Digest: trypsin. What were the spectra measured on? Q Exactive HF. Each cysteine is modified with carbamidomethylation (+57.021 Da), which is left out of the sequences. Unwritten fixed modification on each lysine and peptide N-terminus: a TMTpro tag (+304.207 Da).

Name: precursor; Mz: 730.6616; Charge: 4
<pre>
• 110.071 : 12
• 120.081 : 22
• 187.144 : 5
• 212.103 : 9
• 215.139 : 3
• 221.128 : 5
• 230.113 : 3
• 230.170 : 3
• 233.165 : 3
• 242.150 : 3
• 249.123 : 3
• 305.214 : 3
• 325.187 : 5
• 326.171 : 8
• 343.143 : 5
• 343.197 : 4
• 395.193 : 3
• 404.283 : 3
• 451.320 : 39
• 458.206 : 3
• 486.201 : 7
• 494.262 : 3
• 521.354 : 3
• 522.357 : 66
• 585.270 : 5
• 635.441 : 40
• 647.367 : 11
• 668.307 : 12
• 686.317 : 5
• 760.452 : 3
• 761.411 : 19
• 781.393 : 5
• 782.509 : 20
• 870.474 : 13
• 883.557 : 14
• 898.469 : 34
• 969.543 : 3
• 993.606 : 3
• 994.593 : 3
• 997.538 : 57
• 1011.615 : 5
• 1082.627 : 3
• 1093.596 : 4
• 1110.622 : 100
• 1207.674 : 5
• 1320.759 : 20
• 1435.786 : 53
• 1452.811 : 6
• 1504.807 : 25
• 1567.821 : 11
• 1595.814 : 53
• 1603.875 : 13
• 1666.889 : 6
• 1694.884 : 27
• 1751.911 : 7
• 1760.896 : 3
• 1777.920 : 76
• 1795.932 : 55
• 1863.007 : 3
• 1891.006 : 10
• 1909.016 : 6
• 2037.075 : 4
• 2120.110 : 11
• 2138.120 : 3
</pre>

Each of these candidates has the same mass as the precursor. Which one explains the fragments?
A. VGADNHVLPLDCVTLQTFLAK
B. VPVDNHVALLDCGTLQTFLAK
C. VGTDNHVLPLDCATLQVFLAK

The answer is A.

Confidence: almost certain, 99%
Fragment matches:
* 451.32 = y1 +K
* 522.36 = y2 +A
* 635.44 = y3 +L
* 782.51 = y4 +F
* 883.56 = y5 +T
* 1011.62 = y6 +Q
* 404.28 = b1 +V
* 647.37 = b4 +GAD
* 761.41 = b5 +N
* 898.47 = b6 +H
* 997.54 = b7 +V
* 1110.62 = b8 +L
* 1207.67 = b9 +P
* 1320.76 = b10 +L
* 1435.79 = b11 +D
* 1595.81 = b12 +C
* 1694.88 = b13 +V
* 1795.93 = b14 +T
* 1909.02 = b15 +L
* 2037.08 = b16 +Q
* 2138.12 = b17 +T
* 993.61 = y6-H2O
* 994.59 = y6-NH3
* 1093.60 = b8-NH3
* 1777.92 = b14-H2O
* 1891.01 = b15-H2O
* 2120.11 = b17-H2O
* 870.47 = a6
* 969.54 = a7
* 1082.63 = a8
* 1567.82 = a12
* 1666.89 = a13
* 187.14 = TL-CO internal
* 212.10 = QT-H2O internal
* 215.14 = TL internal
* 221.13 = TF-CO internal
* 230.11 = QT internal
* 242.15 = LQ internal
* 249.12 = TF internal
* 325.19 = TLQ-H2O internal
* 326.17 = PLD internal
* 343.20 = TLQ internal
* 486.20 = PLDC internal
* 585.27 = PLDCV internal
* 686.32 = PLDCVT internal
* 110.07 = imm H
* 120.08 = imm F
* 305.21 = whole tag